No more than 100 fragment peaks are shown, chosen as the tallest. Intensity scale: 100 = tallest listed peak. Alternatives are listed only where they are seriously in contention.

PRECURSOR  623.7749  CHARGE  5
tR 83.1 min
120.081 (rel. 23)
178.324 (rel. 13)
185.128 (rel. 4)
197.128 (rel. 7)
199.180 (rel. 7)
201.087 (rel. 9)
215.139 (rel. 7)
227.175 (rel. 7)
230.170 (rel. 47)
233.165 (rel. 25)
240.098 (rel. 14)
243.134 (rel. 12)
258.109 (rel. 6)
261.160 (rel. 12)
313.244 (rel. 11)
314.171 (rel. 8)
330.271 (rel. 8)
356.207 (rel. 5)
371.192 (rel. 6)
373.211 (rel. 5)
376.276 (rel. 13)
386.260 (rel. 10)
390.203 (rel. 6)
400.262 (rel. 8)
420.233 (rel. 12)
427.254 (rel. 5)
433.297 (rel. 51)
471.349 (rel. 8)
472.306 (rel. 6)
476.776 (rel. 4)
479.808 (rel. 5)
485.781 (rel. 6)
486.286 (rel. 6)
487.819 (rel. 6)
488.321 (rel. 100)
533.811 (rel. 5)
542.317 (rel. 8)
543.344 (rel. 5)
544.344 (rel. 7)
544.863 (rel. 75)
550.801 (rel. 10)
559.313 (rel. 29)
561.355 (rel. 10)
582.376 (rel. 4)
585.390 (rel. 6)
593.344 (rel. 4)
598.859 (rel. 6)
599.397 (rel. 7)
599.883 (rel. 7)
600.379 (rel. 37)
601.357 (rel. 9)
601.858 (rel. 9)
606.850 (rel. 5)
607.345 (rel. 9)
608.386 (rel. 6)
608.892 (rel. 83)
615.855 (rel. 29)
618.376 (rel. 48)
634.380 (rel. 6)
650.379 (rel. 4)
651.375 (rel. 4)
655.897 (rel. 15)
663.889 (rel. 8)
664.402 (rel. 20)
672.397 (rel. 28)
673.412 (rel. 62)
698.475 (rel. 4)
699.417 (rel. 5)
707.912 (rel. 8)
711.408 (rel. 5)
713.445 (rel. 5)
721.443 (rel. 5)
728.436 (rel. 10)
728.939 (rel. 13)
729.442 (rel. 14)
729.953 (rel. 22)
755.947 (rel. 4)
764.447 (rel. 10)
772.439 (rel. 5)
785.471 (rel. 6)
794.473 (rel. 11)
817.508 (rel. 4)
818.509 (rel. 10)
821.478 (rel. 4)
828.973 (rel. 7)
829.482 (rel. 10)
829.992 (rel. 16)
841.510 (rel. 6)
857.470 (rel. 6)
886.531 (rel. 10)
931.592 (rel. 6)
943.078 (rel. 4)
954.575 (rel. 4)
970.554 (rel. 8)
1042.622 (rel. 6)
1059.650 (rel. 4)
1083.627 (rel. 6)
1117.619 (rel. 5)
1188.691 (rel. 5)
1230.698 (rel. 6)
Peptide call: FLEQQNK[TMT6plex]ILLAELEQLK[TMT6plex]GQGK[TMT6plex], confident, 99%
Chemical formula: C133[13C]12H243N32[15N]3O39 | Calculated mass: 3113.8421 Da | Share of listed intensity explained: 76% | Bond coverage: 16 of 20 | Protein match: Vimentin (VIM, P08670) | Residues: 123-143
Peak identities: 120.081 F immonium, 185.128 internal-LA, 199.180 internal-IL-CO, 201.087 internal-AE, 215.139 internal-LE-CO, 227.175 internal-IL, 230.170 tag ion, 233.165 a2+, 240.098 internal-EQ-H2O, 243.134 internal-LE, 258.109 internal-EQ, 261.160 b2+, 314.171 internal-LAE, 371.192 internal-LEQ, 376.276 y1+, 390.203 b3+, 427.254 internal-LLAE, 433.297 y2+, 471.349 internal-K[TMT6plex]I, 472.306 internal-NK[TMT6plex], 479.808 y5-NH3++, 488.321 y5++, 543.344 y3-H2O+, 544.863 y6++, 550.801 b7-NH3++, 559.313 b7++, 561.355 y3+, 585.390 internal-NK[TMT6plex]I, 600.379 y7-NH3++, 606.850 b8-H2O++, 607.345 b8-NH3++, 608.892 y7++, 615.855 b8++, 618.376 y4+, 663.889 b9-NH3++, 664.402 y8-H2O++, 672.397 b9++, 673.412 y8++, 698.475 internal-NK[TMT6plex]IL, 713.445 internal-QNK[TMT6plex]I, 721.443 y9-NH3++, 728.939 b10++, 729.442 b10++ M+1, 729.953 y9++, 755.947 b11-NH3++, 785.471 y10-H2O++, 794.473 y10++, 821.478 y11-NH3++, 828.973 b12++, 829.482 b12++ M+1, 829.992 y11++, 886.531 y12++, 943.078 y13++, 1117.619 b7+, 1230.698 b8+

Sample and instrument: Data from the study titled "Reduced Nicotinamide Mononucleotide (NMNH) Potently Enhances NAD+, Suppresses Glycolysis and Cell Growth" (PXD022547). The sample was taken from Homo sapiens. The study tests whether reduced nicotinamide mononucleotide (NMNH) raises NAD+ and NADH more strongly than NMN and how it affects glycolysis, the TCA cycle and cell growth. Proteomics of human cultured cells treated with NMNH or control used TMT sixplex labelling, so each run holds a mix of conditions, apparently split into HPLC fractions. Conditions of this sample: material: cultured cells. Enzymatic digestion was performed using trypsin. Peptides were fragmented with HCD and the spectra were recorded on Orbitrap Fusion Lumos.